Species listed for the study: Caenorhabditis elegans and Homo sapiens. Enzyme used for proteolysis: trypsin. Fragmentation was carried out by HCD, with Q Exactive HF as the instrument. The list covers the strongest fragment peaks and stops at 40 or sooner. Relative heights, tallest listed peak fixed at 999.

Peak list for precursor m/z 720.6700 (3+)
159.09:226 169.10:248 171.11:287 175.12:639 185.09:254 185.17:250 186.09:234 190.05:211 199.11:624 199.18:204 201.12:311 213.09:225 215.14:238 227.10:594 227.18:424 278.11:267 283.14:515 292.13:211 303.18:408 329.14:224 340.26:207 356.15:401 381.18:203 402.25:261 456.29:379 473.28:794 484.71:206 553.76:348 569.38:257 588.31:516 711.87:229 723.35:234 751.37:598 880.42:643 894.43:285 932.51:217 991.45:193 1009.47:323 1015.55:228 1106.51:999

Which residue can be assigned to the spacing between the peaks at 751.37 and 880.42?
gap=129.05; residue=glutamate (E); residue mass=129.04

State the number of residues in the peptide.
It contains 19 residues.

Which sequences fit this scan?
1. FYNANLTTEPEEYDAVGAR | secure, 99%

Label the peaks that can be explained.
171.11: int(AV)
175.12: y(1)
186.09: int(NA)
199.11: int(EP-CO)
215.14: int(LT)
227.10: int(EP)
278.11: int(YN)
283.14: a(2)
303.18: y(3)
356.15: int(EPE)
402.25: y(4)
473.28: y(5)
553.76: y(10)++
588.31: y(6)
723.35: b(6)
751.37: y(7)
880.42: y(8)
991.45: y(9)-H2O
1009.47: y(9)
1106.51: y(10)

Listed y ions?
y1, y3, y4, y5, y6, y7, y8, y9 and y10.

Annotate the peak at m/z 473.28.
You are looking at y(5) at m/z 473.28, which corresponds to the last 5 residues (AVGAR), charge 1+.

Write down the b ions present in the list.
b6.

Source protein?
Calponin homology domain-containing protein (ebp-2, Q9XXA2, Caenorhabditis elegans), residues 113 to 131.